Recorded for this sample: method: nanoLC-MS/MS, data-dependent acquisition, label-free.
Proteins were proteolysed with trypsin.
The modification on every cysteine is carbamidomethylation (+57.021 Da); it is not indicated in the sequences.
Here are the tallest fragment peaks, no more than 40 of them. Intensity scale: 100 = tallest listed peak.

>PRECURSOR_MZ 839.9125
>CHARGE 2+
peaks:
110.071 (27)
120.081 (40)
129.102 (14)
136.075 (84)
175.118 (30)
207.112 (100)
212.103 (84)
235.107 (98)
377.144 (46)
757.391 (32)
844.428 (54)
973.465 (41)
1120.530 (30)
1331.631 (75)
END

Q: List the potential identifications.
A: AYIPNFESGSNNPIR (prob. 99%)

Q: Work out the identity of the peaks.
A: a2 = 207.11, b2 = 235.11, PN internal = 212.10, Y immonium = 136.08, y12 = 1331.63, y8 = 844.43, y9 = 973.47, F immonium = 120.08, y7 = 757.39, y1 = 175.12, y10 = 1120.53

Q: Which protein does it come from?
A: Low-density lipoprotein receptor-related protein 2 (Lrp2, P98158), residues 4120 to 4134 (other genes whose proteins hold it: 1).

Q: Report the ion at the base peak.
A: What appears at m/z 207.112 is a2, namely the first 2 residues (AY), charge 1+, minus CO.

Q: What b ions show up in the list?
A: b2.

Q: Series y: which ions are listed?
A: y1, y7, y8, y9, y10 and y12.